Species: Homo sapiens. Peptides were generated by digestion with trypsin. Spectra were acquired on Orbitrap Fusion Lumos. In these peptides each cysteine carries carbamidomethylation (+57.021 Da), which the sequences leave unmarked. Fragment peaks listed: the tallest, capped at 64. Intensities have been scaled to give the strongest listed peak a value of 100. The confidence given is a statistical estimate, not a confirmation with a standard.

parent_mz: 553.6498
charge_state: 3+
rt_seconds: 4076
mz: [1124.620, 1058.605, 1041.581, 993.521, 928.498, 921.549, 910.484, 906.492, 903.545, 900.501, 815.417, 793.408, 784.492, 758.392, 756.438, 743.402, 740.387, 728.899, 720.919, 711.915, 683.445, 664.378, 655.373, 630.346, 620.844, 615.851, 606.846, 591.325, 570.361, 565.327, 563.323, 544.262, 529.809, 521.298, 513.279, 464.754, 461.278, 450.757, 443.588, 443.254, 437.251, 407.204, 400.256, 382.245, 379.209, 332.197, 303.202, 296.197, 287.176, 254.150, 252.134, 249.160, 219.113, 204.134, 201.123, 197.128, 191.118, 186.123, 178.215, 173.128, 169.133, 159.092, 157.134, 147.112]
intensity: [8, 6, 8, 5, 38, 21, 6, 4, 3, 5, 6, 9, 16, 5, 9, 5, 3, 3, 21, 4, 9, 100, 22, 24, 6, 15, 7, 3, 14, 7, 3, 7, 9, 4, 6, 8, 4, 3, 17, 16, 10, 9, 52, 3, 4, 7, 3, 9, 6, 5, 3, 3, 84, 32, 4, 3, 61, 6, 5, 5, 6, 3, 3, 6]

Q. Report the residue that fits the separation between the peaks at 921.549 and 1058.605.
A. That is a gap of 137.056, so it matches histidine (H) (residue mass 137.059).

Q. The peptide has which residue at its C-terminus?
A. Lysine, K.

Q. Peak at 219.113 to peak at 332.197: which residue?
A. Delta = 113.084; match: leucine or isoleucine (L/I) (residue mass 113.084).

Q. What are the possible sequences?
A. FALPTAHHTLGLPVGK
Posterior probability: 99%

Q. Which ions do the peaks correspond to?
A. 147.112 = y(1)+, 169.133 = internal-PV-CO, 186.123 = y(2)-H2O+, 191.118 = a(2)+, 197.128 = internal-PV, 204.134 = y(2)+, 219.113 = b(2)+, 254.150 = internal-PVG, 303.202 = y(3)+, 332.197 = b(3)+, 382.245 = y(4)-H2O+, 400.256 = y(4)+, 407.204 = internal-PTAH, 443.254 = y(13)+++, 443.588 = y(13)+++ isotope, 461.278 = y(9)++, 521.298 = y(10)-NH3++, 529.809 = y(10)++, 544.262 = internal-PTAHH, 565.327 = y(11)++, 570.361 = y(6)+, 606.846 = y(12)-H2O++, 615.851 = y(12)++, 630.346 = b(12)++, 655.373 = y(13)-H2O++, 664.378 = y(13)++, 683.445 = y(7)+, 711.915 = y(14)-H2O++, 720.919 = y(14)++, 756.438 = y(15)++, 784.492 = y(8)+, 903.545 = y(9)-H2O+, 921.549 = y(9)+, 1041.581 = y(10)-NH3+, 1058.605 = y(10)+